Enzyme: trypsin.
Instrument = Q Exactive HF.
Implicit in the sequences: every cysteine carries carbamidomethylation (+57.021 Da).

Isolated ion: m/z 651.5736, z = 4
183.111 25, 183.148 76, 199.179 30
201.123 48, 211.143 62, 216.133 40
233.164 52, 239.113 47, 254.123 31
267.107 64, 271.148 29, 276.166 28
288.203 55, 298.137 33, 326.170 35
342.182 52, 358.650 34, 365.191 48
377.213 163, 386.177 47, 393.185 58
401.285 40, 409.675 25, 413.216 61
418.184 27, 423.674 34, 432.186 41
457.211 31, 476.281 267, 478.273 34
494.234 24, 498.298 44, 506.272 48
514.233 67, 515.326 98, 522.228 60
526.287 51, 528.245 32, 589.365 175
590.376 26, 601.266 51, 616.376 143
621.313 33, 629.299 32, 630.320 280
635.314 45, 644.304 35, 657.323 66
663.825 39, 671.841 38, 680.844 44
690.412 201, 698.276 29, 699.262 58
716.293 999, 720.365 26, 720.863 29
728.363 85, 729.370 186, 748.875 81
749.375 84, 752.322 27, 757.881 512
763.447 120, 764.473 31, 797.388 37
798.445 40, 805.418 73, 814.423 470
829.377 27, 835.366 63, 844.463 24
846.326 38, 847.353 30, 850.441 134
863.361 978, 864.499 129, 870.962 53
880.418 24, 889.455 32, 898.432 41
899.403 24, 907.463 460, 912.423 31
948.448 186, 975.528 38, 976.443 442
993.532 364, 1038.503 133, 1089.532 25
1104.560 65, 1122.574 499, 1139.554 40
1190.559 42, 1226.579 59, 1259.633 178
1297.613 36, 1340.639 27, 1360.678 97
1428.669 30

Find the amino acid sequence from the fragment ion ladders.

Precursor: m/z 651.5736; charge: 4+; neutral mass: 2602.265 Da.

y ladder, starting at 19.018 for water plus a proton, read from the C-terminus:
y2 288.203: +269.185 = possibly L/I + R (order not shown)
y3 401.285: +113.082 = L/I
y4 515.326: +114.041 = N
y5 616.376: +101.050 = T
y6 763.447: +147.071 = F
y8 993.532: +230.085 = possibly E + T (order not shown)
y9 1122.574: +129.042 = E
y10 1259.633: +137.059 = H
y11 1360.678: +101.045 = T
How far from the last y ion to MH+? 1242.59 = an open gap

b series, N-terminal end first, starting from the mass of a proton (1.007):
b2 271.148: +270.141 = possibly N + R (order not shown)
b3 386.177: +115.029 = D
b4 514.233: +128.056 = Q
b5 601.266: +87.033 = S
b6 716.293: +115.027 = D
b7 863.361: +147.068 = F
b8 976.443: +113.082 = L/I
b9 1089.532: +113.089 = L/I

Joining the ladders at b 1089.532 and y 1360.678: 154.07 = possibly G + P (order not shown)

These singly charged ions give only part of the sequence: {270.141}DQSDFLL{154.07}THE{230.085}FTNL{269.185}. L stands for leucine or isoleucine, which have the same mass.

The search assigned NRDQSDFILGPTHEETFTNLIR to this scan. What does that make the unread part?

- NR: calculated 270.144, observed 270.141
- GP: calculated 154.074, observed 154.07
- ET: calculated 230.090, observed 230.085
- IR: calculated 269.185, observed 269.185
The peptide's calculated mass is 2602.278 Da.

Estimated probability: 99%
Peak identities: 288.203 is y2; 401.285 is y3; 515.326 is y4; 616.376 is y5; 763.447 is y6; 993.532 is y8; 1122.574 is y9; 1259.633 is y10; 630.320 is y10²⁺; 1360.678 is y11; 680.844 is y11²⁺; 729.370 is y12²⁺; 757.881 is y13²⁺; 814.423 is y14²⁺; 870.962 is y15²⁺; 271.148 is b2; 386.177 is b3; 514.233 is b4; 601.266 is b5; 716.293 is b6; 358.650 is b6²⁺; 863.361 is b7; 432.186 is b7²⁺; 976.443 is b8; 1089.532 is b9; 498.298 is y4-NH3; 975.528 is y8-H2O; 1104.560 is y9-H2O; 621.313 is y10-H2O²⁺; 671.841 is y11-H2O²⁺; 720.365 is y12-H2O²⁺; 720.863 is y12-NH3²⁺; 748.875 is y13-H2O²⁺; 805.418 is y14-H2O²⁺; 254.123 is b2-NH3; 698.276 is b6-H2O; 699.262 is b6-NH3; 846.326 is b7-NH3; 423.674 is b7-NH3²⁺; 1226.579 is b11-NH3; 663.825 is b12-H2O²⁺; 835.366 is a7; 948.448 is a8; 239.113 is internal TH; 267.107 is internal HE; 393.185 is internal GPTH; 749.375 is y13-H2O²⁺+i
Likely also present: VTDPIMASTMGCTLVTTR (3+, m/z 651.99): 201.123 is b2; 276.166 is y2; 377.213 is y3; 476.281 is y4; 526.287 is b5; 589.365 is y5; 657.323 is b6; 690.412 is y6; 728.363 is b7; 850.441 is y7; 907.463 is y8; 1038.503 is y9; 1139.554 is y10; 1297.613 is y12